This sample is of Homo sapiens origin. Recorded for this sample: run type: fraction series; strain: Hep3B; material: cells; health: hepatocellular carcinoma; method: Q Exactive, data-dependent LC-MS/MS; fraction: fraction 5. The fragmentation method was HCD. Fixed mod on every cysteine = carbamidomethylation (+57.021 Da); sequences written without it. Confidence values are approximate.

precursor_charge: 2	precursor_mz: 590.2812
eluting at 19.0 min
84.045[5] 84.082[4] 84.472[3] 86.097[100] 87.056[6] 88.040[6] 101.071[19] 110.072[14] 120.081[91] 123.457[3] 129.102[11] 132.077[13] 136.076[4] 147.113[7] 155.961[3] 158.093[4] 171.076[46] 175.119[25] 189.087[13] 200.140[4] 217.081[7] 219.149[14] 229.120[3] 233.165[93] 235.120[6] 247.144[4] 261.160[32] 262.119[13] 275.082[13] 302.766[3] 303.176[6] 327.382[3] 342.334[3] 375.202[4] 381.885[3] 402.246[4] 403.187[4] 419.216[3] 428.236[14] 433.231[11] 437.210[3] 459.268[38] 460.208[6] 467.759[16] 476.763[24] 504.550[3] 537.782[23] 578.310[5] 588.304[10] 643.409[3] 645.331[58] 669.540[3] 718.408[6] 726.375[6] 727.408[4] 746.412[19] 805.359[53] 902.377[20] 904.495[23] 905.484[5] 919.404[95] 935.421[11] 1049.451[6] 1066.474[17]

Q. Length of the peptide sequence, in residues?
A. It contains 10 residues.

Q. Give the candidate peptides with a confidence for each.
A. LFNCGEGVQR [99%]

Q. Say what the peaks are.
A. {"175.119": "y1", "303.176": "y2", "402.246": "y3", "459.268": "y4", "588.304": "y5", "645.331": "y6", "805.359": "y7", "403.187": "y7++", "919.404": "y8", "460.208": "y8++", "1066.474": "y9", "261.160": "b2", "375.202": "b3", "158.093": "y1-NH3", "902.377": "y8-NH3", "1049.451": "y9-NH3", "233.165": "a2", "262.119": "internal FN", "275.082": "internal NC", "84.045": "E-H2O immonium", "86.097": "L/I immonium", "87.056": "N immonium", "101.071": "Q immonium", "120.081": "F immonium"}

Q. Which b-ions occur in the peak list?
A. b2 and b3.